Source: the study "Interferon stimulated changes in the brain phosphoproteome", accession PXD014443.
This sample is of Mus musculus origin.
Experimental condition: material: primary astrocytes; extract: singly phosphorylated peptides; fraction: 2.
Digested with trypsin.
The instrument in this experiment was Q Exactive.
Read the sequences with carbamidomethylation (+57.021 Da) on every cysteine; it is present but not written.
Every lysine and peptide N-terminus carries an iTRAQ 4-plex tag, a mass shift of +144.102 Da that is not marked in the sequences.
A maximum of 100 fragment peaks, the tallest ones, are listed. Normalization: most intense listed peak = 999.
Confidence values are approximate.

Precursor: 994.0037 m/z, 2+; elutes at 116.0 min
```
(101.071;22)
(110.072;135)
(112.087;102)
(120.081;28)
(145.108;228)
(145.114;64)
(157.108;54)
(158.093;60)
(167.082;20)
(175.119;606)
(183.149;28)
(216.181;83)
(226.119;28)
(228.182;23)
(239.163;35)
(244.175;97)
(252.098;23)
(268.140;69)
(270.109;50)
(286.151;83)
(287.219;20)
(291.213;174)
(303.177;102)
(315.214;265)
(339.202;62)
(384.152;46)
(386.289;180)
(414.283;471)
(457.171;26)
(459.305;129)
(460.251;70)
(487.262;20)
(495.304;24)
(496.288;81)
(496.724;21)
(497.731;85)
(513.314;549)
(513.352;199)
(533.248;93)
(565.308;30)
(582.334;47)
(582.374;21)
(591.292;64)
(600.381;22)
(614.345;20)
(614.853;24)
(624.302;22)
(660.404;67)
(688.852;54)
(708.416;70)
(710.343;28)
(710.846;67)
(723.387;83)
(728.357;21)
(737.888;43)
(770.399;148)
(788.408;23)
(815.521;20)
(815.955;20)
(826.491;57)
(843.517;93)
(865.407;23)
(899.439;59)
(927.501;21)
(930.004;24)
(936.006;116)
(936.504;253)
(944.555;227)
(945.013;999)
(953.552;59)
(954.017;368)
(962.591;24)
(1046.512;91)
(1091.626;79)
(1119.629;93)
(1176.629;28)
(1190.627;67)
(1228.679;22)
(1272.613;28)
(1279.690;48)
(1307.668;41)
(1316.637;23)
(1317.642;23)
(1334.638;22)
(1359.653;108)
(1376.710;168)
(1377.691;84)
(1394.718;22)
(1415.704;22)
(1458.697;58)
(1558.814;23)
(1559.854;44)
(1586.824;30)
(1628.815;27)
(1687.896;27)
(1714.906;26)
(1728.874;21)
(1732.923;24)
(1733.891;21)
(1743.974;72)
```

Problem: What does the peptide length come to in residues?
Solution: 16 residues.

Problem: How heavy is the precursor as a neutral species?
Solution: Subtract 1.00728 from the m/z and multiply the result by 2: 1985.993 Da.

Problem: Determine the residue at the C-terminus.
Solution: Arginine, symbol R.

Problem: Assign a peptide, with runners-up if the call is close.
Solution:
  VAVVSSRFEGMS(ph)PLQR [0.99]

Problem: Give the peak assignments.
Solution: 945.013 = precursor-H3PO4++, 175.119 = y1+, 513.314 = y4+, 414.283 = b3+, 315.214 = b2+, 145.108 = cleaved tag, 513.352 = b4+, 386.289 = a3+, 1376.710 = b12-H3PO4+, 770.399 = y7-H3PO4+, 303.177 = y2+, 112.087 = immonium R-NH3, 244.175 = b1+, 843.517 = b7+, 1119.629 = b9+, 1046.512 = y9-H3PO4+, 286.151 = y2-NH3+, 216.181 = a1+, 496.288 = y4-NH3+, 1091.626 = a9+, 339.202 = PLQ internal, 158.093 = y1-NH3+, 899.439 = y8-H3PO4+, 826.491 = b7-NH3+, 157.108 = y1-H2O+, 582.334 = y5-H3PO4+, 120.081 = immonium F, 1714.906 = b15-H3PO4+, 495.304 = y4-H2O+, 101.071 = immonium Q, 600.381 = b5+, 582.374 = b5-H2O+, 287.219 = a2+, 815.521 = a7+